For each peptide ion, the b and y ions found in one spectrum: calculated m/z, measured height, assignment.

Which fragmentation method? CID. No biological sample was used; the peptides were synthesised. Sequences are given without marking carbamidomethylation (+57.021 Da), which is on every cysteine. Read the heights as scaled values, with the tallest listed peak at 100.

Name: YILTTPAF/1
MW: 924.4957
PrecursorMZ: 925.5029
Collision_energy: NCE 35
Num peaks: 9
277.155 6 b(2)
334.176 51 y(3)
390.239 13 b(3)
435.224 32 y(4)
491.286 6 b(4)
536.271 19 y(5)
592.334 100 b(5)
649.356 21 y(6)
760.424 21 b(7)

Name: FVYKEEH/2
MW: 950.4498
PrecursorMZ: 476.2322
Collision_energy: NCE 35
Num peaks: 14
156.077 7 y(1)
247.144 20 b(2)
285.119 8 y(2)
353.164 21 y(5)^2+
398.697 2 b(6)^2+
402.698 10 y(6)^2+
410.207 3 b(3)
414.162 5 y(3)
538.302 3 b(4)
542.257 12 y(4)
667.345 13 b(5)
705.320 100 y(5)
796.388 13 b(6)
804.389 4 y(6)

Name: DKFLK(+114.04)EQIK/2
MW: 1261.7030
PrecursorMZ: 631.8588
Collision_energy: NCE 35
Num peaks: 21
244.129 14 b(2)
259.153 1 y(4)^2+
260.197 6 y(2)
373.713 3 b(5)^2+
380.222 1 y(5)^2+
388.255 6 y(3)
391.198 13 b(3)
436.764 2 y(6)^2+
502.264 6 b(7)^2+
504.282 9 b(4)
510.298 12 y(7)^2+
517.298 47 y(4)
558.806 5 b(8)^2+
574.345 100 y(8)^2+
746.420 14 b(5)
759.436 40 y(5)
872.520 37 y(6)
875.462 12 b(6)
1003.521 10 b(7)
1019.588 59 y(7)
1116.605 20 b(8)